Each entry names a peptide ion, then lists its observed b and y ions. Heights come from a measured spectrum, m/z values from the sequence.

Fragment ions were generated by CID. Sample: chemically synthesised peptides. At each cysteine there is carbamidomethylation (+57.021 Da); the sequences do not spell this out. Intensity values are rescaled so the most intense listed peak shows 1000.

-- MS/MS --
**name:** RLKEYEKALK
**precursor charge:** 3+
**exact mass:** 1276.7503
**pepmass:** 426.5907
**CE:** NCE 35
1018.568 / 2 "b8"
1008.572 / 2 "y8"
947.531 / 27 "b7"
880.477 / 12 "y7"
819.436 / 73 "b6"
751.435 / 66 "y6"
690.393 / 22 "b5"
588.372 / 122 "y5"
566.330 / 1000 "b9^2"
561.332 / 51 "y9^2"
527.330 / 203 "b4"
509.788 / 345 "b8^2"
474.269 / 357 "b7^2"
459.329 / 129 "y4"
440.742 / 74 "y7^2"
410.222 / 157 "b6^2"
398.287 / 453 "b3"
376.221 / 296 "y6^2"
345.700 / 162 "b5^2"
331.234 / 217 "y3"
270.192 / 115 "b2"
264.169 / 153 "b4^2"
260.197 / 39 "y2"
230.168 / 18 "y4^2"
166.121 / 3 "y3^2"
147.113 / 142 "y1"

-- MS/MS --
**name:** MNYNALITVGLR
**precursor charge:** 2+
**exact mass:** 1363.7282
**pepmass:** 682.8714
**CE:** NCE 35
1233.695 / 39 "y11"
1190.624 / 63 "b11"
1119.652 / 340 "y10"
1077.540 / 62 "b10"
1020.518 / 133 "b9"
956.589 / 309 "y9"
921.450 / 76 "b8"
842.546 / 234 "y8"
820.402 / 305 "b7"
771.509 / 623 "y7"
707.318 / 194 "b6"
658.425 / 669 "y6"
617.351 / 37 "y11^2"
594.234 / 248 "b5"
560.330 / 96 "y10^2"
545.341 / 1000 "y5"
523.197 / 75 "b4"
444.293 / 222 "y4"
409.154 / 94 "b3"
386.258 / 1 "y7^2"
345.224 / 405 "y3"
329.716 / 3 "y6^2"
288.203 / 66 "y2"
246.091 / 109 "b2"

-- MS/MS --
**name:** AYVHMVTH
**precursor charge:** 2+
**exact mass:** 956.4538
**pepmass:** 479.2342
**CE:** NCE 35
886.424 / 2 "y7"
802.392 / 430 "b7"
723.361 / 378 "y6"
701.344 / 64 "b6"
624.292 / 284 "y5"
602.276 / 45 "b5"
487.233 / 86 "y4"
443.716 / 99 "y7^2"
362.184 / 292 "y6^2"
356.193 / 49 "y3"
351.176 / 10 "b6^2"
334.176 / 34 "b3"
312.650 / 158 "y5^2"
257.124 / 52 "y2"
244.120 / 4 "y4^2"
236.121 / 129 "b4^2"
235.108 / 1000 "b2"
156.077 / 669 "y1"

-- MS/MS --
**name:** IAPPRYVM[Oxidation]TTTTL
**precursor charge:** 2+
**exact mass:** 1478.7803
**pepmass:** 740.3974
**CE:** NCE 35
1366.703 / 1 "y12"
1348.693 / 1 "b12"
1295.666 / 26 "y11"
1247.645 / 21 "b11"
1198.614 / 11 "y10"
1146.598 / 32 "b10"
1101.561 / 1 "y9"
1045.550 / 17 "b9"
945.460 / 11 "y8"
944.502 / 24 "b8"
797.467 / 19 "b7"
782.396 / 2 "y7"
698.398 / 4 "b6"
683.855 / 23 "y12^2"
683.328 / 23 "y6"
674.850 / 47 "b12^2"
648.337 / 1000 "y11^2"
624.326 / 10 "b11^2"
573.802 / 36 "b10^2"
536.293 / 8 "y5"
535.335 / 4 "b5"
523.279 / 17 "b9^2"
472.755 / 7 "b8^2"
435.245 / 4 "y4"
399.237 / 3 "b7^2"
379.234 / 1 "b4"
334.197 / 6 "y3"
282.181 / 1 "b3"
233.150 / 7 "y2"

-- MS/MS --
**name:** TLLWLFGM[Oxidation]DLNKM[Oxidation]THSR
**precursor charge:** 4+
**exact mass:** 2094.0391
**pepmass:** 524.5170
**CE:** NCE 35
1320.666 / 1 "b11"
1117.542 / 1 "y9"
1093.539 / 1 "b9"
1002.515 / 1 "y8"
978.512 / 1 "b8"
917.455 / 1 "b15^2"
889.431 / 2 "y7"
884.419 / 5 "y14^2"
848.925 / 2 "b14^2"
831.476 / 1 "b7"
798.402 / 2 "b13^2"
791.379 / 96 "y13^2"
775.388 / 2 "y6"
774.455 / 3 "b6"
734.837 / 80 "y12^2"
665.338 / 41 "y16^3"
661.303 / 83 "y11^2"
627.643 / 1000 "y15^3"
559.275 / 7 "y9^2"
514.302 / 23 "b4"
500.258 / 13 "y4"
490.227 / 63 "y12^3"
445.219 / 4 "y7^2"
441.204 / 23 "y11^3"
422.197 / 11 "y10^3"
399.210 / 4 "y3"
388.198 / 3 "y6^2"
373.185 / 2 "y9^3"
334.843 / 2 "y8^3"
328.223 / 24 "b3"
324.150 / 3 "y5^2"
297.148 / 3 "y7^3"
262.151 / 3 "y2"
259.134 / 2 "y6^3"
216.436 / 8 "y5^3"
215.139 / 89 "b2"
200.109 / 3 "y3^2"
175.119 / 3 "y1"

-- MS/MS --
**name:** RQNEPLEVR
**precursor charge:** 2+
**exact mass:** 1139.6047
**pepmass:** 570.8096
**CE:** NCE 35
984.511 / 87 "y8"
966.500 / 138 "b8"
867.432 / 1000 "b7"
856.452 / 30 "y7"
742.409 / 20 "y6"
738.389 / 91 "b6"
625.305 / 5 "b5"
613.367 / 279 "y5"
528.253 / 261 "b4"
516.314 / 11 "y4"
492.759 / 4 "y8^2"
483.754 / 26 "b8^2"
434.220 / 14 "b7^2"
403.230 / 6 "y3"
399.210 / 22 "b3"
369.698 / 7 "b6^2"
313.156 / 7 "b5^2"
307.187 / 2 "y5^2"
285.167 / 8 "b2"
274.187 / 646 "y2"
264.630 / 1 "b4^2"
175.119 / 64 "y1"

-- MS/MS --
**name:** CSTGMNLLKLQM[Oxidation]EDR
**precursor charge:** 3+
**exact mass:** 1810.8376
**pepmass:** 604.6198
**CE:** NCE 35
1275.673 / 2 "y10"
1161.630 / 6 "y9"
1118.570 / 5 "b10"
1048.546 / 7 "y8"
1005.486 / 21 "b9"
935.461 / 31 "y7"
877.391 / 36 "b8"
826.411 / 173 "y14^2"
819.370 / 66 "b14^2"
807.367 / 89 "y6"
782.895 / 1000 "y13^2"
764.307 / 27 "b7"
761.857 / 53 "b13^2"
732.371 / 556 "y12^2"
703.860 / 96 "y11^2"
697.335 / 9 "b12^2"
694.282 / 64 "y5"
651.223 / 29 "b6"
638.340 / 263 "y10^2"
623.818 / 6 "b11^2"
581.318 / 129 "y9^2"
566.224 / 97 "y4"
559.788 / 29 "b10^2"
537.180 / 47 "b5"
524.776 / 147 "y8^2"
503.246 / 48 "b9^2"
468.234 / 133 "y7^2"
419.188 / 22 "y3"
406.139 / 11 "b4"
404.187 / 29 "y6^2"
349.118 / 60 "b3"
347.645 / 2 "y5^2"
290.146 / 28 "y2"
248.070 / 94 "b2"
175.119 / 19 "y1"